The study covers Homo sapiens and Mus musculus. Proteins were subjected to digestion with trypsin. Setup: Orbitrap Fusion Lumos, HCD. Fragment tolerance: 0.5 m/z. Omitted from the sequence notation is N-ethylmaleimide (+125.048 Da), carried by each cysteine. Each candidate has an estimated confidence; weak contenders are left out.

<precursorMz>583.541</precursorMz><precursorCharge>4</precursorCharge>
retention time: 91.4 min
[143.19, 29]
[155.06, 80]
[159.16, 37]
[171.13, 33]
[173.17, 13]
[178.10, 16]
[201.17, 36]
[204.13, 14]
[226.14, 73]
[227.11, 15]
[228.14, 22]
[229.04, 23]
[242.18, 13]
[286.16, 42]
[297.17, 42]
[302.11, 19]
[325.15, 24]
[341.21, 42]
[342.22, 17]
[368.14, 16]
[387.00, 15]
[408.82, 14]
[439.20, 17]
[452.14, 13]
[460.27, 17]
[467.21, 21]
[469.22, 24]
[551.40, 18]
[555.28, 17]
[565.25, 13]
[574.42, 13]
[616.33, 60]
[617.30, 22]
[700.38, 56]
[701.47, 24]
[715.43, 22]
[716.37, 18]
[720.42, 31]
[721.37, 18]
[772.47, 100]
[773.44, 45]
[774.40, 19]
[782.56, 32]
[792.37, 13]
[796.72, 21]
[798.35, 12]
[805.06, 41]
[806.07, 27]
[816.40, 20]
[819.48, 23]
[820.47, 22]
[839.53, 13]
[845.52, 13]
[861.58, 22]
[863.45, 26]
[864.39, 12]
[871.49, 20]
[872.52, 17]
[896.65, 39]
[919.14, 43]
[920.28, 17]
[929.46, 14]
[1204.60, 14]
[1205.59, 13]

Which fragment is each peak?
[(155.06, "b2"), (171.13, "y3(2+)"), (204.13, "y2"), (226.14, "b3"), (325.15, "b4"), (341.21, "y3"), (469.22, "y4"), (616.33, "y5"), (617.30, "y5 isotope"), (715.43, "y6"), (772.47, "y7"), (773.44, "y7 isotope"), (805.06, "y14(2+)"), (861.58, "y15(2+)"), (863.45, "b10-H2O"), (864.39, "b10-H2O isotope"), (871.49, "y8"), (919.14, "y16(2+)")]

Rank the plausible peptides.
* GPAVGIDLGTTYSCVGVFQHGK | 99%

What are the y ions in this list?
y2, y3, y4, y5, y6, y7, y8, y14, y15 and y16.